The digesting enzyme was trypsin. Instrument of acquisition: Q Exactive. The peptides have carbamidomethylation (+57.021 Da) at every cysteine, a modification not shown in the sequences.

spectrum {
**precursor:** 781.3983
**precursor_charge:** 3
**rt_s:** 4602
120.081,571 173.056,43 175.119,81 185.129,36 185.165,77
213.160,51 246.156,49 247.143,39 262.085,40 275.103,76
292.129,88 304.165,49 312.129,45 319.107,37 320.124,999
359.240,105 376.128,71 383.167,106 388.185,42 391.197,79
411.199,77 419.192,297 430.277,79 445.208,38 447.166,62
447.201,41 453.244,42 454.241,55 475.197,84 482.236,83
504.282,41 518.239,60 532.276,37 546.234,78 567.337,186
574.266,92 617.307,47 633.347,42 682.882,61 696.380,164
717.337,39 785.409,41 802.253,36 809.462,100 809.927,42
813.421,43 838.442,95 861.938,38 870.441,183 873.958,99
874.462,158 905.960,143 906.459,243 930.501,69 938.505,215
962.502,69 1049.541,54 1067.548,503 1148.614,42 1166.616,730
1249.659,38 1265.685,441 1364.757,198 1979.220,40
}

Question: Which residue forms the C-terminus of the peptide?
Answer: R, that is, arginine.

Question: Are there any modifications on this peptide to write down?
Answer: Yes. Modification entry: oxidation on M11.

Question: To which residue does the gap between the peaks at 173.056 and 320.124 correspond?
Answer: The separation is 147.068, consistent with phenylalanine (F) at residue mass 147.068.

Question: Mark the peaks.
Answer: 120.081 = immonium F, 173.056 = b2, 175.119 = y1, 185.129 = internal-IA, 185.165 = internal-VI-CO, 213.160 = internal-VI, 246.156 = y2, 247.143 = internal-FV, 262.085 = internal-GGM[Oxidation], 292.129 = a3, 304.165 = internal-GFV, 319.107 = internal-GGGM[Oxidation], 320.124 = b3, 359.240 = y3, 391.197 = a4, 419.192 = b4, 430.277 = y4, 504.282 = a5, 532.276 = b5, 567.337 = y5, 633.347 = y11++, 682.882 = y12++, 696.380 = y6, 809.462 = y7, 813.421 = y15++, 838.442 = y17-CH4SO++, 870.441 = y17++, 873.958 = y18-CH4SO++, 874.462 = y18-CH4SO++ M+1, 905.960 = y18++, 906.459 = y18++ M+1, 930.501 = y19-CH4SO++, 938.505 = y8, 962.502 = y19++, 1049.541 = y9-H2O, 1067.548 = y9, 1148.614 = y10-H2O, 1166.616 = y10, 1265.685 = y11, 1364.757 = y12

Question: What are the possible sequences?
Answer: DGFVIAGGGGM[Oxidation]VVVEELEHALAR
Conf.: almost certain, 99%

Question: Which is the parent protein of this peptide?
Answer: 3-oxoacyl-[acyl-carrier-protein] synthase 1 (fabB, P0A953), residues 227 to 249.

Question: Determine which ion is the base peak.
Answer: You are looking at b3 at m/z 320.124, which corresponds to the first 3 residues (DGF), charge 1+.

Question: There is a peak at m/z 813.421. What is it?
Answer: Ion y15++ is the peak at m/z 813.421: the last 15 residues (GGMVVVEELEHALAR), charge 2+.

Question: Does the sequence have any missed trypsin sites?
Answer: Zero missed sites.